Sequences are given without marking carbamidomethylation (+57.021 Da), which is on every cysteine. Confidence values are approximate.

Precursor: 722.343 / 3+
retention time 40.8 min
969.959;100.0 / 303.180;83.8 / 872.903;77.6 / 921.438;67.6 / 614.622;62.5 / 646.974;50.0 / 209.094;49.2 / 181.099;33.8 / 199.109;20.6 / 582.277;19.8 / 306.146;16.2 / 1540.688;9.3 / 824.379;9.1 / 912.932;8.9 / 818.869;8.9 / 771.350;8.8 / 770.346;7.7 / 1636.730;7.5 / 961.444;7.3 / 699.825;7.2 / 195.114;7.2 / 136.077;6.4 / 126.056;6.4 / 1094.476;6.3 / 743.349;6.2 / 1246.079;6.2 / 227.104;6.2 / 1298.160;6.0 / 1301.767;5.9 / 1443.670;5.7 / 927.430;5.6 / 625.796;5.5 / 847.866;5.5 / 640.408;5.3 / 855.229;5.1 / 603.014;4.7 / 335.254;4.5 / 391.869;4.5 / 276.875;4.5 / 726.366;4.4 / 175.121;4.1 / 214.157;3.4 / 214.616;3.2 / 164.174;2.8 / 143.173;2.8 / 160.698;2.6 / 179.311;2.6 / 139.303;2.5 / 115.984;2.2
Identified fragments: [(175.12, "y1 +R"), (303.18, "y2 +Q"), (1094.48, "y9"), (625.80, "y10^2 +R"), (824.38, "y13^2 +YSF"), (872.90, "y14^2 +P"), (921.44, "y15^2 +P"), (614.62, "y15^3"), (969.96, "y16^2 +P"), (646.97, "y16^3"), (227.10, "b2 +EP"), (961.44, "y16-NH3^2"), (209.09, "b2-H2O"), (306.15, "b3-H2O"), (199.11, "a2"), (195.11, "internal PP"), (136.08, "imm. Y")]
Match: EPPPPYSFRPEEYTGDQR (0.90)
Modified residues: none; Formula: C97H137N25O32; Monoisotopic mass: 2163.9861 Da; Matched intensity: 73%; Taxon: Homo sapiens; Residues the ladder does not order: E1-P2, Y6-F8, P10-D16

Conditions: The sample analysed here came from Homo sapiens. Fragmentation technique: HCD.